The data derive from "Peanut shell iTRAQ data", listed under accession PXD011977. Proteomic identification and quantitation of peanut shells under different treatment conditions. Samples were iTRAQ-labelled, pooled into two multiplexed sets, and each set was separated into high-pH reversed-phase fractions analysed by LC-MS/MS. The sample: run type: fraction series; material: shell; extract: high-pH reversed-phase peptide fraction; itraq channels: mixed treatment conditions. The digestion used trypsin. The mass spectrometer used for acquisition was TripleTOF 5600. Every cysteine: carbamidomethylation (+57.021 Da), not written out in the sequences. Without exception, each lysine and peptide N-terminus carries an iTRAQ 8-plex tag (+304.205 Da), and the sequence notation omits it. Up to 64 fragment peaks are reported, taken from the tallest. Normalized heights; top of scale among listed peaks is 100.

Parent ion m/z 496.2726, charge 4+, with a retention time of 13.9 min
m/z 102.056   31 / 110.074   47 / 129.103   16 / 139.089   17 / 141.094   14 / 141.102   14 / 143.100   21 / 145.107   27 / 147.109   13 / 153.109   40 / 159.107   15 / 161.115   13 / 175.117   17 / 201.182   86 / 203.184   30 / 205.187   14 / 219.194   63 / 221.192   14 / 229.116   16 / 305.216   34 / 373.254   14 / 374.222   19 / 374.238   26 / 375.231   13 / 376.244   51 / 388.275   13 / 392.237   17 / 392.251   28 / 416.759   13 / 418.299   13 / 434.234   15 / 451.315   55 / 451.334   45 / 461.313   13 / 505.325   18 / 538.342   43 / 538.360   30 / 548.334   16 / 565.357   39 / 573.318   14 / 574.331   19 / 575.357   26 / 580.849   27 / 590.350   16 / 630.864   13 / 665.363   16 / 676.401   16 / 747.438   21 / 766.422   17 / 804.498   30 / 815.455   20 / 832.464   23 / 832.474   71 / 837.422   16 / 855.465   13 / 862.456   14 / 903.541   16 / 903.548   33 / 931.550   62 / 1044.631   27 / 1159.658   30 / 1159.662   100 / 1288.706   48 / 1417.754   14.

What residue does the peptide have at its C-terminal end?
Residue: lysine (K).

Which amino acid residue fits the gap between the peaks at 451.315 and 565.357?
The two peaks differ by 114.042; this matches asparagine (N), residue mass 114.043.

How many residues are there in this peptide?
The peptide has 11 residues.

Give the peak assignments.
| m/z | ion |
|---|---|
| 1159.662 | b7 |
| 832.474 | b4 |
| 931.550 | b5 |
| 451.315 | y1 |
| 1288.706 | b8 |
| 565.357 | y2 |
| 903.548 | a5 |
| 102.056 | immonium E |
| 1044.631 | b6 |
| 815.455 | b4-NH3 |
| 766.422 | y10-NH3^2 |
| 676.401 | y3-H2O |
| 590.350 | b2 |
| 548.334 | y2-NH3 |
| 1417.754 | b9 |

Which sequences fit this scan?
ERIEVLDEENK (0.98)

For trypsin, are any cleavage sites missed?
1, C-terminal to R2.